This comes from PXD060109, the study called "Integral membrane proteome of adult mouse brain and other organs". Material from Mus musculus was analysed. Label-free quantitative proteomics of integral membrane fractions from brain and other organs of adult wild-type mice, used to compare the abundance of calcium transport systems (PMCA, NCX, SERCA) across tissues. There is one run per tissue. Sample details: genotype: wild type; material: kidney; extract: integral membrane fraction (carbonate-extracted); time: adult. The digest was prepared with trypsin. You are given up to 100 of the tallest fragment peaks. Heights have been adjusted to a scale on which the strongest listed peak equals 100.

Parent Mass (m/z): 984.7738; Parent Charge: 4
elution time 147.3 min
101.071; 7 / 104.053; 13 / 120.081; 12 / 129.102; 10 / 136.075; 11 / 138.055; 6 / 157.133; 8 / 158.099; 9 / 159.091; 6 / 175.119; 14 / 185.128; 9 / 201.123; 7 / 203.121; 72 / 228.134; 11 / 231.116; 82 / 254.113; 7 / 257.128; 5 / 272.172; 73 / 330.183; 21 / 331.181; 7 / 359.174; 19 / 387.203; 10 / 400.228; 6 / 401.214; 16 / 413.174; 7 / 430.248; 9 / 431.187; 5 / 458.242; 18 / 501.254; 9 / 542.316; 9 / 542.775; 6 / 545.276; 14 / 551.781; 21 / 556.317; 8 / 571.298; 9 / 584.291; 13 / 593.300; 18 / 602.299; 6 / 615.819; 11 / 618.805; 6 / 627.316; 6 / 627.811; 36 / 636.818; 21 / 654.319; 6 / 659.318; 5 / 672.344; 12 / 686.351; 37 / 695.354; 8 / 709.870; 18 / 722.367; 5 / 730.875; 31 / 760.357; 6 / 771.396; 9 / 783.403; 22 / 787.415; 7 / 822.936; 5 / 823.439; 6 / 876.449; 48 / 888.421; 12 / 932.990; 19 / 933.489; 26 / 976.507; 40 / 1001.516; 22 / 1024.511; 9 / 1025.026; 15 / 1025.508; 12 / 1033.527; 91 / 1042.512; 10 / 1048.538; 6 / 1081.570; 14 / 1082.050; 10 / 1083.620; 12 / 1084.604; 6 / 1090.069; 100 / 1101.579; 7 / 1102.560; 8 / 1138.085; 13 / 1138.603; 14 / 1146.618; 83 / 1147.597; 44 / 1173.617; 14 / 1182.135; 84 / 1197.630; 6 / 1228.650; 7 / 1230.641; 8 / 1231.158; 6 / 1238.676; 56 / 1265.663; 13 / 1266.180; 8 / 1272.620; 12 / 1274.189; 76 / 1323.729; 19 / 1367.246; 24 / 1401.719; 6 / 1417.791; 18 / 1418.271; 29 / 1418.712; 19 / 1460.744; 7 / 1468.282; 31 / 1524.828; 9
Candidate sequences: {"MVVGASGGTQITTSVALAIINSLWFGYDVKRAVEEPR": 0.99}
Elemental formula: C176H283N47O53S; Calculated mass: 3935.0615 Da; Precursor mass error: +1.2 ppm; Bond coverage: 29 of 36; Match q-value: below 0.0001; Source protein: Glutathione hydrolase 1 proenzyme (Ggt1, Q60928); Position in protein: 466-502; Protein's organism: Mus musculus; Neutral mass: 3935.066 Da; Order not shown by the fragments: M1-V2, G26-Y27, V29-E34
Identified fragments: 1090.069 = y18++ | 1033.527 = y17++ | 1182.135 = y20++ | 1146.618 = y19++ | 231.116 = b2 | 1274.189 = y22++ | 272.172 = y2 | 203.121 = a2 | 1238.676 = y21++ | 876.449 = y14++ | 976.507 = y16++ | 1468.282 = y26++ | 933.489 = y15++ 13C | 1367.246 = y24++ | 1001.516 = b11 | 783.403 = y13++ | 330.183 = b3 | 1323.729 = y23++ | 932.990 = y15++ | 1418.712 = y12 | 709.870 = y12++ | 1417.791 = y25++ | 458.242 = b5 | 401.214 = y3 | 1025.026 = y17-NH3++ | 1173.617 = y20-NH3++ | 1081.570 = y18-NH3++ | 545.276 = b6 | 175.119 = y1 | 104.053 = immonium M | 1138.085 = y19-NH3++ | 1265.663 = y22-NH3++ | 584.291 = b7-H2O | 672.344 = y11-H2O++ | 1083.620 = y9 | 120.081 = immonium F | 1272.620 = b14-H2O | 888.421 = b10 | 228.134 = int(IN) | 136.075 = immonium Y | 387.203 = b4 | 542.316 = y9++ | 185.128 = int(AL) | 430.248 = a5 | 1524.828 = y27++ | 1024.511 = y17-H2O++ | 157.133 = int(AL-CO) | 1102.560 = b12 | 1460.744 = b16 | 201.123 = int(SL) | 101.071 = immonium Q | 760.357 = b9 | 159.091 = immonium W | 400.228 = y10+++ | 1401.719 = y12-NH3 | 602.299 = b7 | 659.318 = b8